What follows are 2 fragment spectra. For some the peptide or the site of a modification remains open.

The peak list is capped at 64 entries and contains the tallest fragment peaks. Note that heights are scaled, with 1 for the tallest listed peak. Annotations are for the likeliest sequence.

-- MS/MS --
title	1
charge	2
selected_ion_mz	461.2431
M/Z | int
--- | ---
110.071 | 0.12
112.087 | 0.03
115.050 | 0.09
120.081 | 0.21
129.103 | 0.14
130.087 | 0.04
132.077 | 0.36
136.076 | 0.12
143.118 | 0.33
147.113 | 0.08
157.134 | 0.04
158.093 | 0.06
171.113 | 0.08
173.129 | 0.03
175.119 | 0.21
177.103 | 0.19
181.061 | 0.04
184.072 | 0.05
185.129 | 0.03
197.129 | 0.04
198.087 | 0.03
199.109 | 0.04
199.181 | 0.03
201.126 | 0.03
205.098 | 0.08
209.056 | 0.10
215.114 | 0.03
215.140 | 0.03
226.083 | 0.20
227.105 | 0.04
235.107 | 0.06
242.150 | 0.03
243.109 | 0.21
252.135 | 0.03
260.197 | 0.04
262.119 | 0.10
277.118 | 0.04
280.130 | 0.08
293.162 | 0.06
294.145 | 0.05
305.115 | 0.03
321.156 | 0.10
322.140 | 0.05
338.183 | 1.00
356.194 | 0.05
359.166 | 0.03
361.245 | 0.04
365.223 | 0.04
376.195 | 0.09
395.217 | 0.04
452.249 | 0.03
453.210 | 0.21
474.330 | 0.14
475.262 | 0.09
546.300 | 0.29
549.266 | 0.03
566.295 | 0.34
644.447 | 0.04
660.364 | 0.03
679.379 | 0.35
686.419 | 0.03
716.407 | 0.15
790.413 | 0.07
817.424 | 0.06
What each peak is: 112.087 is R-NH3 immonium; 136.076 is Y immonium; 158.093 is y1-NH3+; 175.119 is y1+; 215.114 is a2+; 226.083 is b2-NH3+; 242.150 is internal-QL; 243.109 is b2+; 321.156 is y2-NH3+; 338.183 is y2+; 356.194 is b3+; 452.249 is b4-NH3+; 453.210 is y3+; 549.266 is y4-NH3+; 566.295 is y4+; 679.379 is y5+; 790.413 is y6-NH3+
Peptide call: NQLLN[Deamidated]YR [confident, 99%]
Matched intensity: 45% | Backbone bonds with an ion: 5 of 6 | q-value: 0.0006 | Taxon: Homo sapiens | Order taken from the database: N1-Q2

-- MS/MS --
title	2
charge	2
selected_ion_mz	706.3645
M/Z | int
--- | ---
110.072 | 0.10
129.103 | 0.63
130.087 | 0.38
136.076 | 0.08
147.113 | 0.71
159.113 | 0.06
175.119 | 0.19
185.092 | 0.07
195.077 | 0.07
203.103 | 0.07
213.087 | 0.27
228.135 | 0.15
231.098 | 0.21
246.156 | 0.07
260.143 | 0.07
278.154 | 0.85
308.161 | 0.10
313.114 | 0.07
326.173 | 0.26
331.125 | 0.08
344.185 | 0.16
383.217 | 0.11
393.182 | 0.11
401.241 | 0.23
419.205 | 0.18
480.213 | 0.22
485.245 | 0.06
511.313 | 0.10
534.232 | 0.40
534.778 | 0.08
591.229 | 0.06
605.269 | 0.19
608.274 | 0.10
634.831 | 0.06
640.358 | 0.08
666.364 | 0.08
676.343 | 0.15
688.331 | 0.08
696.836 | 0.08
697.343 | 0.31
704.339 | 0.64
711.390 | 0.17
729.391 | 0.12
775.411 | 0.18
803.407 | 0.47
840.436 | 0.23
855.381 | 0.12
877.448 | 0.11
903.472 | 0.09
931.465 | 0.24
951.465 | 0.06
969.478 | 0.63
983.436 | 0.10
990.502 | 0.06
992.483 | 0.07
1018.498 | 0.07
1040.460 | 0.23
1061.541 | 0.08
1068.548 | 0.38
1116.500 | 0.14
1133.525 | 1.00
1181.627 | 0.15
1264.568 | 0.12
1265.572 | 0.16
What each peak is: 110.072 is H immonium; 175.119 is y1+; 203.103 is a2+; 213.087 is b2-H2O+; 231.098 is b2+; 246.156 is y2+; 326.173 is b3-H2O+; 344.185 is b3+; 383.217 is y3+; 485.245 is y8++; 511.313 is y4+; 534.778 is y9++; 634.831 is y11++; 640.358 is y5+; 711.390 is y6+; 840.436 is y7+; 951.465 is y8-H2O+; 969.478 is y8+; 1068.548 is y9+; 1181.627 is y10+
Peptide call: [Acetyl]-TSLVEEAEKHAR [leaning, 80%]

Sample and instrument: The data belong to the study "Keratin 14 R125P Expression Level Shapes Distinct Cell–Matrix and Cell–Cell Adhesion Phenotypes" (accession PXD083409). The sample derives from Homo sapiens. The study asks how the expression level of the dominant keratin 14 R125P mutation, which causes epidermolysis bullosa simplex, reshapes the adhesome and matrisome. Integrin adhesion complexes were isolated from isogenic human keratinocyte lines expressing defined ratios of wild-type and mutant K14 and quantified by label-free spectral-count proteomics. Sample conditions: material: integrin adhesion complexes from keratinocytes; time: 72 h culture; extract: DTBP-crosslinked integrin adhesion complex isolation, in-gel trypsin digestion. Digestion protease: trypsin. Instrument | Q Exactive HF.